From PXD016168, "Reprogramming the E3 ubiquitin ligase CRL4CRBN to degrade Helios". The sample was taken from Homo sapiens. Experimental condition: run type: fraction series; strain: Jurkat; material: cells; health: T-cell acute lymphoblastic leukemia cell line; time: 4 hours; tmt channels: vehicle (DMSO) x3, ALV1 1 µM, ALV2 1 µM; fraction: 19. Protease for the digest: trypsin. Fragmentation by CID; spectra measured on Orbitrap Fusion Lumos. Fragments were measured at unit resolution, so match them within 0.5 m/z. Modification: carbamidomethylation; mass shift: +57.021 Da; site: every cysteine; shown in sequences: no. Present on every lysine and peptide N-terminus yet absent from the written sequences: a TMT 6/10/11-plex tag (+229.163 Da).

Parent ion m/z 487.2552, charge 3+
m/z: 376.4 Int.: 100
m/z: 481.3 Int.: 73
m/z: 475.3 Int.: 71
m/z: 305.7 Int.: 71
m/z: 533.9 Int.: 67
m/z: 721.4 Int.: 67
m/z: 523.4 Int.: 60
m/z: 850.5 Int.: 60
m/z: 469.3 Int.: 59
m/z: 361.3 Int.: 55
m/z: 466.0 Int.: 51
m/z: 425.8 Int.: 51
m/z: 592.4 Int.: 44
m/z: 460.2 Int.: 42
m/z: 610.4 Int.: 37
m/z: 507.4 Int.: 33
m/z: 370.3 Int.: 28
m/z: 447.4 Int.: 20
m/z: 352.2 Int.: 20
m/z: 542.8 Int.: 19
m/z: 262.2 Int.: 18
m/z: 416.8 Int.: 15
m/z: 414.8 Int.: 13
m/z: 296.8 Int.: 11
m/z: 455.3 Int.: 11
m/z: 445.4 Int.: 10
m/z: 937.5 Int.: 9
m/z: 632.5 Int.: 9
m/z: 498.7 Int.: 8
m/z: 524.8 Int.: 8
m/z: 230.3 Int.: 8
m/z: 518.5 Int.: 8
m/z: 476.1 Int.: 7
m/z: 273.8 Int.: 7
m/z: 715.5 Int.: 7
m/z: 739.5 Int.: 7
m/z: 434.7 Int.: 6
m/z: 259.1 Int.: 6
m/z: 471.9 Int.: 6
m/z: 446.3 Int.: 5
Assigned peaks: 376.4 is y1 +K; 523.4 is y2 +M(ox); 262.2 is y2^2; 610.4 is y3 +S; 305.7 is y3^2; 739.5 is y4 +E; 434.7 is y5^2 +E; 445.4 is b3 +ASG; 592.4 is b4 +F; 296.8 is b4^2; 721.4 is b5 +E; 361.3 is b5^2; 850.5 is b6 +E; 425.8 is b6^2; 937.5 is b7 +S; 469.3 is b7^2; 542.8 is b8^2 +M(ox); 352.2 is b5-H2O^2; 416.8 is b6-H2O^2; 533.9 is b8-H2O^2; 370.3 is y4^2 or b2-H2O; 481.3 is prec-H2O^3
Interpretation: ASGFEESM(ox)K
ID confidence: high, 99%
Mods: oxidation on M8
Chemical formula: C57[13C]8H104N12[15N]2O21S
Error: +0.5 ppm
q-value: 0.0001
Taxon: Homo sapiens
Precursor neutral mass: 1458.744 Da
Stretches of unproven order: A1-G3